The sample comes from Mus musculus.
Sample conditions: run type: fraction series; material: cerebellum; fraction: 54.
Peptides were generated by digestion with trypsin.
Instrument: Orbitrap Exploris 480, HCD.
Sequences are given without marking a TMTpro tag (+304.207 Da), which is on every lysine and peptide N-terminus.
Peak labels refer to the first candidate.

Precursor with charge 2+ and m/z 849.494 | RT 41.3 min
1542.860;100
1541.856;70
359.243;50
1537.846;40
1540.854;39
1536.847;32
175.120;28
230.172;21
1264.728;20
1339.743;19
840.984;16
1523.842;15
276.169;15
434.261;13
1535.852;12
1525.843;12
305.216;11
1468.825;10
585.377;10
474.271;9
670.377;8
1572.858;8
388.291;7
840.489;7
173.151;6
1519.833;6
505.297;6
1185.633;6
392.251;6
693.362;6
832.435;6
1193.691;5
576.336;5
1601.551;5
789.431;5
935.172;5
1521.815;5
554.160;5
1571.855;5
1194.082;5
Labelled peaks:
y1	175.120
y3	359.243
y4	474.271
y8	1193.691
y9	1264.728
b1	434.261
b2	505.297
b3	576.336
b7	1339.743
b7^2+	670.377
precursor-H2O^2+	840.489
precursor-NH3^2+	840.984
tag ion	305.216
Peptide candidates:
* EAASKEDLAR	99%
PTMs: only the fixed ones; Theoretical neutral mass: 1696.9605 Da; Explained intensity: 30%; Cleavages seen: 6 of 9; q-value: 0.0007; Neutral mass: 1696.973 Da; Stretches of unproven order: S4-E6, L8-A9